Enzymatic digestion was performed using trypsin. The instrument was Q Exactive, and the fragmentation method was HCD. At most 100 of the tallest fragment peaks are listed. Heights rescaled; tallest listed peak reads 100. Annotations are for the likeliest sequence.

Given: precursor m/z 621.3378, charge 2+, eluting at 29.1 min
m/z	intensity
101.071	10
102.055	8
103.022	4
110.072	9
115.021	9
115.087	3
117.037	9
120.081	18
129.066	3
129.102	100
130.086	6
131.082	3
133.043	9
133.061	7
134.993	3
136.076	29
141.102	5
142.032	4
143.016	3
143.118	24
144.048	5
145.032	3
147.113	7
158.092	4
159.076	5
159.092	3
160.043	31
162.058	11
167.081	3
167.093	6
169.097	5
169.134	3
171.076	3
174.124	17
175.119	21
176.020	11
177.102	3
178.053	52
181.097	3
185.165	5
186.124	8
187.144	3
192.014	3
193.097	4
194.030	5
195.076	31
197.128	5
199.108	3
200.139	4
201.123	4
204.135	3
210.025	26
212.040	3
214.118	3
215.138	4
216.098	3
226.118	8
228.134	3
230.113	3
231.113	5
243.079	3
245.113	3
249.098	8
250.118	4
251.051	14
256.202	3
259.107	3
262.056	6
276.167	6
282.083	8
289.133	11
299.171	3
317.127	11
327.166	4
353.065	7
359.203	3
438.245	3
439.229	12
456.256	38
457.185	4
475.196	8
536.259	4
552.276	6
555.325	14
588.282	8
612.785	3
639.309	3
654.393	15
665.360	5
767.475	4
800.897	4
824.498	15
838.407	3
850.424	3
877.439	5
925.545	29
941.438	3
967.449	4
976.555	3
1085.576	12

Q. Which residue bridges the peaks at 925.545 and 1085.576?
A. The gap equals 160.031 and corresponds to cysteine (C) with carbamidomethylation, which has a residue mass of 160.031.

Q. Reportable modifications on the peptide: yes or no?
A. Yes, the peptide carries carbamidomethylation on the N-terminus and carbamidomethylation on C2.

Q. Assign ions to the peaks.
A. y1 +R 175.12; y3 +PS 359.20; y4 +P 456.26; y5 +V 555.33; y6 +V 654.39; y7 +L 767.48; y8 +G 824.50; y9 +T 925.55; y10 +C[Carbamidomethyl] 1085.58; b2 +[Carbamidomethyl]-VC[Carbamidomethyl] 317.13; b4 +TG 475.20; b5 +L 588.28; y1-NH3 158.09; y4-H2O 438.25; y4-NH3 439.23; b4-H2O 457.19; a1 129.10; a2 289.13; immonium C(cam) 133.04

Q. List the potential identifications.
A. [Carbamidomethyl]-VC[Carbamidomethyl]TGLVVPPSR
Confidence: high, 90%

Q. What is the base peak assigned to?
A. The ion a1 gives the peak at m/z 129.102; it corresponds to the first residue (V), charge 1+, minus CO.

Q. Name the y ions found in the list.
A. y1, y3, y4, y5, y6, y7, y8, y9 and y10.